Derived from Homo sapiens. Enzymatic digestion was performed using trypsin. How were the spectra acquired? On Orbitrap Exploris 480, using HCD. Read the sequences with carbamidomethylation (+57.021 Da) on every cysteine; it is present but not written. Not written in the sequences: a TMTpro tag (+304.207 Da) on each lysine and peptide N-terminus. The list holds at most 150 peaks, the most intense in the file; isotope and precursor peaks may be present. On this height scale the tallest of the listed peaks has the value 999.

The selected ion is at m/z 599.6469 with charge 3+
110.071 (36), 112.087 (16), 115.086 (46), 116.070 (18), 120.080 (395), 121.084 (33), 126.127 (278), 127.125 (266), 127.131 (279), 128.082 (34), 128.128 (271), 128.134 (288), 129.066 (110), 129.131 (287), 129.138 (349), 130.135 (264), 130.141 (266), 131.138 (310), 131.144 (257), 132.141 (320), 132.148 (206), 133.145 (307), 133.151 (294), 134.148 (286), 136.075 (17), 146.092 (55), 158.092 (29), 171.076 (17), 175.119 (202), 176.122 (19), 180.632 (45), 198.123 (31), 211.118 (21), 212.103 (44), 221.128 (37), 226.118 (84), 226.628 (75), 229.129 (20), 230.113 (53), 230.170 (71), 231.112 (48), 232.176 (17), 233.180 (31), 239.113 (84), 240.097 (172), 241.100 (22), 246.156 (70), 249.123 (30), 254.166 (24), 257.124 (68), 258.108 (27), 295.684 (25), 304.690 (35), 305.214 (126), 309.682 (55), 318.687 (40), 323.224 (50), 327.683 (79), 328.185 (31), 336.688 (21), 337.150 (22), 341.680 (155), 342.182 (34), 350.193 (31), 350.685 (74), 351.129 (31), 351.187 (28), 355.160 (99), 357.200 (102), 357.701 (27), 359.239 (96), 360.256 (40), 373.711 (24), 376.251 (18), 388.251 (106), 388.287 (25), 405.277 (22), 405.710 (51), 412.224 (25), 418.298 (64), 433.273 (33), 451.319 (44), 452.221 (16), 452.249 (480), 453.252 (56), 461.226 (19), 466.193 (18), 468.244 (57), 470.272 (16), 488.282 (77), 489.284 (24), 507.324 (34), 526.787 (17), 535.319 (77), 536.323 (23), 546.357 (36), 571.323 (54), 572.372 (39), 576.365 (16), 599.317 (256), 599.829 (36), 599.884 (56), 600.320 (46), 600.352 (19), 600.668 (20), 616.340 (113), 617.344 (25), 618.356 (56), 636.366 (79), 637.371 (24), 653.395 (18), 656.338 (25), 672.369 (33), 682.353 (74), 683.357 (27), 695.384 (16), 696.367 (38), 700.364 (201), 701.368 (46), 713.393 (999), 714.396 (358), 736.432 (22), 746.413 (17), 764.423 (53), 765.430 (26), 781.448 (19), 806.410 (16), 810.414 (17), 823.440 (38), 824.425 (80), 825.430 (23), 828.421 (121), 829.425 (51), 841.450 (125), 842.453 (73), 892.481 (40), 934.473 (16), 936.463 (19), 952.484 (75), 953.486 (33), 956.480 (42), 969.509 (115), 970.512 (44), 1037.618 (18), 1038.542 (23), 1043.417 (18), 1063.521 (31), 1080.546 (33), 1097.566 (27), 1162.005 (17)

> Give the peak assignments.
* 713.39 = y6+
* 452.25 = b1+
* 120.08 = imm. F
* 714.40 = y6+ isotope
* 129.14 = reporter
* 132.14 = reporter
* 131.14 = reporter
* 133.15 = reporter
* 133.15 = reporter
* 128.13 = reporter
* 129.13 = reporter
* 134.15 = reporter
* 127.13 = reporter
* 126.13 = reporter
* 128.13 = reporter
* 127.13 = reporter
* 130.14 = reporter
* 130.14 = reporter
* 131.14 = reporter
* 132.15 = reporter
* 175.12 = y1+
* 700.36 = b3+
* 240.10 = internal QE-H2O
* 305.21 = tag ion
* 841.45 = y7+
* 828.42 = b4+
* 969.51 = y8+
* 616.34 = y5+
* 357.20 = y6++
* 355.16 = internal PQE
* 359.24 = y3+
* 226.12 = internal QP
* 824.43 = y7-NH3+
* 636.37 = b3-CH4SO+
* 488.28 = y4+
* 535.32 = b2-CH4SO+
* 952.48 = y8-NH3+
* 682.35 = b3-H2O+
* 842.45 = y7+ isotope
* 246.16 = y2+
* 257.12 = internal QQ
* 468.24 = internal PQEL
* 453.25 = b1+ isotope
* 571.32 = a2+
* 764.42 = b4-CH4SO+
* 230.11 = internal TQ
* 829.43 = b4+ isotope
* 231.11 = internal FT-H2O
* 701.37 = b3+ isotope
* 212.10 = internal TQ-H2O
* 970.51 = y8+ isotope
* 956.48 = b5+
* 892.48 = b5-CH4SO+
* 696.37 = y6-NH3+
* 823.44 = y7-H2O+
* 221.13 = internal FT-CO
* 1080.55 = y9-NH3+
* 953.49 = y8-NH3+ isotope
* 121.08 = imm. F isotope
* 672.37 = a3+
* 198.12 = internal QP-CO
* 249.12 = internal FT
* 158.09 = y1-NH3+
* 258.11 = internal QE
* 1097.57 = y9+
* 683.36 = b3-H2O+ isotope
* 357.70 = y6++ isotope
* 765.43 = b4-CH4SO+ isotope
* 617.34 = y5+ isotope
* 412.22 = y7-H2O++
* 489.28 = y4+ isotope
* 637.37 = b3-CH4SO+ isotope
* 825.43 = y7-NH3+ isotope
* 536.32 = b2-CH4SO+ isotope
* 337.15 = internal PQE-H2O
* 241.10 = internal QE-H2O isotope
* 229.13 = y2-NH3+
* 176.12 = y1+ isotope
* 810.41 = b4-H2O+
* 112.09 = imm. R-NH3
* 695.38 = y6-H2O+
* 470.27 = y4-H2O+

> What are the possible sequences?
1. M(ox)FTQQQPQELAR - secure, 99%